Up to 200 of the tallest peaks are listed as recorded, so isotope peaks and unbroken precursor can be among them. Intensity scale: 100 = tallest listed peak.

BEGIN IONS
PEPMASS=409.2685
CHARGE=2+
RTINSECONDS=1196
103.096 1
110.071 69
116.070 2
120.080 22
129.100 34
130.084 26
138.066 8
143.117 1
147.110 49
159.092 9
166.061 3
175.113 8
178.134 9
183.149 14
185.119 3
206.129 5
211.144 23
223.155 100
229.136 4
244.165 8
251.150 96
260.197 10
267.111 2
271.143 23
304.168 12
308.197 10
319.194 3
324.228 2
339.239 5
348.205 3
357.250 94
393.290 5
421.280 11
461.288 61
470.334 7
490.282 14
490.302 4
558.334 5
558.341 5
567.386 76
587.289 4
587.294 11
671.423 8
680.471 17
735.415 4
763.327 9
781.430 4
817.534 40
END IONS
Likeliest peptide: IPHIPKI (80%); something unlisted (20%)
What each peak is: y2 (260.197); y3 (357.250); y4 (470.334); b2 (211.144); b3 (348.205); b4 (461.288); b5 (558.341); y3-H2O (339.239); a2 (183.149); precursor (817.534); imm(H) (110.071)

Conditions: Proteolysis: trypsin.